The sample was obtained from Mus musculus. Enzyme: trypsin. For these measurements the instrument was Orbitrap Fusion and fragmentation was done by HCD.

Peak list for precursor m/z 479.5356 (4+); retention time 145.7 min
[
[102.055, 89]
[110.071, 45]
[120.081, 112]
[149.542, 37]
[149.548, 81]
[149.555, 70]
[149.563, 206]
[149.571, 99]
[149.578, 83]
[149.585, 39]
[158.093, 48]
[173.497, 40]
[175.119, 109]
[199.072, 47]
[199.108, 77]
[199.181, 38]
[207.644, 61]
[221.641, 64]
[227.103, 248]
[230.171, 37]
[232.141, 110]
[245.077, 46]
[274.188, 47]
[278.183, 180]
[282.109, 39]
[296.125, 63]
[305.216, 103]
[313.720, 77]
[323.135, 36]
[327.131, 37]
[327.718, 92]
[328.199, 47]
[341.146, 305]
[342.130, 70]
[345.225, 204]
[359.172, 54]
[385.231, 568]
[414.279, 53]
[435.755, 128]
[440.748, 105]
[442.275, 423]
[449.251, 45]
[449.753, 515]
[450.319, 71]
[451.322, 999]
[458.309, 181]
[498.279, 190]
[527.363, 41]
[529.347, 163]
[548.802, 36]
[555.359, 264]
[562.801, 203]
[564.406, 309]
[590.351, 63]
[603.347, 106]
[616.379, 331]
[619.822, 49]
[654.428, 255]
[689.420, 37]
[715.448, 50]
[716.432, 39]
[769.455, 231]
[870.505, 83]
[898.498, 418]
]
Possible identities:
  (tmtpro)-HLVDEPQ(deam)NLIK(tmtpro) [0.75]
  (tmtpro)-HLVDEPQN(deam)LIK(tmtpro) [0.20]
Too few site-determining ions to place the modification firmly.
Protein match: Albumin (ALB, P02769); Position in protein: 402-412; Protein's organism: Bos taurus; Measured neutral mass: 1914.113 Da
Matched peaks (top candidate): 451.322 y1, 564.406 y2, 442.275 b1, 221.641 b1(2+), 555.359 b2, 278.183 b2(2+), 654.428 b3, 327.718 b3(2+), 769.455 b4, 385.231 b4(2+), 898.498 b5, 449.753 b5(2+), 498.279 b6(2+), 562.801 b7(2+), 619.822 b8(2+), 440.748 b5-H2O(2+), 414.279 a1, 527.363 a2, 870.505 a5, 199.108 int(EP-CO), 227.103 int(EP), 245.077 int(DE), 341.146 int(PQ(deam)N), 342.130 int(DEP), 102.055 E immonium, 110.071 H immonium, 305.216 intact tag